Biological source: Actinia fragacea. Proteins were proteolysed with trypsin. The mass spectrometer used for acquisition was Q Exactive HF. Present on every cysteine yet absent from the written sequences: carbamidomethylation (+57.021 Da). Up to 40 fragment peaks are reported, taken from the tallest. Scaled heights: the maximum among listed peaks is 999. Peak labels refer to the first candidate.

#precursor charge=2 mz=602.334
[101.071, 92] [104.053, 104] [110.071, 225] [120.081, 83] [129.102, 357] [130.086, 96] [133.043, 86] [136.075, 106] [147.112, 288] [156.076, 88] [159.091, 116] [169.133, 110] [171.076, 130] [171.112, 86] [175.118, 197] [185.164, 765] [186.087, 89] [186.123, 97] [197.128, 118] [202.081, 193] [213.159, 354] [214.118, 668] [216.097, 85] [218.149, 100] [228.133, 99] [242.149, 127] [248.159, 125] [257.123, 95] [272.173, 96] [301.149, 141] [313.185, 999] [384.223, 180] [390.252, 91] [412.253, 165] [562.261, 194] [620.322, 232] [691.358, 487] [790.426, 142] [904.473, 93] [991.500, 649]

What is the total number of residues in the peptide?
The peptide is 12 residues long.

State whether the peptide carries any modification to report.
No, none.

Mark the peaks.
y1 +K	147.112
y2 +T	248.159
y6	620.322
y7 +A	691.358
y8 +V	790.426
y9 +N	904.473
y10 +S	991.500
b2 +IV	213.159
y1-H2O	129.102
y1-NH3	130.086
a2	185.164
int AGS	216.097
int VAG	228.133
int VSN	301.149

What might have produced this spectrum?
1. IVSNVAGSVETK - high, 99%

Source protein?
Titin-like isoform X3 (LOC116288075, A0A6P8HDK5, Actinia tenebrosa), residues 4492 to 4503.

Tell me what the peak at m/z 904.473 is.
Peak m/z 904.473 -> y9: the last 9 residues (NVAGSVETK), charge 1+.

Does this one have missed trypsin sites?
Zero.

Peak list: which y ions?
y1, y2, y6, y7, y8, y9 and y10.